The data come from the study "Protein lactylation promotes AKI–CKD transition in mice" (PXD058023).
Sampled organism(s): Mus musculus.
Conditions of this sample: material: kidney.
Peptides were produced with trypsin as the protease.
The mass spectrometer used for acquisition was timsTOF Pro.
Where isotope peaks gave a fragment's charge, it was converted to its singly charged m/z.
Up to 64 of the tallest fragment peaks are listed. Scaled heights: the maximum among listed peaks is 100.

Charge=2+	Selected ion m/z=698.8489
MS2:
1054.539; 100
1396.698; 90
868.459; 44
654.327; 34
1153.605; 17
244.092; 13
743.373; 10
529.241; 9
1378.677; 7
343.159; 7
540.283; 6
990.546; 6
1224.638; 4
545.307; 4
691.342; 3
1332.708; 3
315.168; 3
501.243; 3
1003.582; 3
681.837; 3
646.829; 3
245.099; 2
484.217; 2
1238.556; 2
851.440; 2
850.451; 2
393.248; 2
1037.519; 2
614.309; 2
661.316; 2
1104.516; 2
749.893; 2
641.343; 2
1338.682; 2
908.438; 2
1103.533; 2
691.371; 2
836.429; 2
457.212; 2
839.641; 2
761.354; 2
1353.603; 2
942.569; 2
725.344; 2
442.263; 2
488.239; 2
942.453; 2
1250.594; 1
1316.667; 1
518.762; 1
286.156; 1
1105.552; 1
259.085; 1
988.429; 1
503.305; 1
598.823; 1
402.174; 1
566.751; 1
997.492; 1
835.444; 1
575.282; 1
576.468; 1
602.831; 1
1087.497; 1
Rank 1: DGAVWK[hydroxyisobutyryl]NM[Oxidation]VFK
ID confidence: probable, 90%
Other contenders: none close
PTMs: hydroxyisobutyrylation on K6 and oxidation on M8; Molecular formula: C64H97N15O18S; Precursor error: -1.7 ppm; Backbone bonds with an ion: 10 of 10; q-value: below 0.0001; From protein: NADH dehydrogenase [ubiquinone] 1 beta subcomplex subunit 6 (Ndufb6, Q3UIU2); Taxon: Mus musculus; Precursor neutral mass: 1395.683 Da
Fragment annotation: [(244.09, "b3"), (286.16, "internal VW"), (315.17, "a4"), (343.16, "b4"), (393.25, "y3"), (501.24, "a5"), (529.24, "b5"), (540.28, "y4"), (575.28, "internal K[hydroxyisobutyryl]NM[Oxidation]V"), (641.34, "y10 2+"), (654.33, "y5"), (743.37, "b6"), (851.44, "y6-NH3"), (868.46, "y6"), (990.55, "y7-CH4SO"), (1037.52, "y7-NH3"), (1054.54, "y7"), (1103.53, "b9"), (1153.61, "y8"), (1224.64, "y9"), (1250.59, "b10"), (1396.70, "precursor")]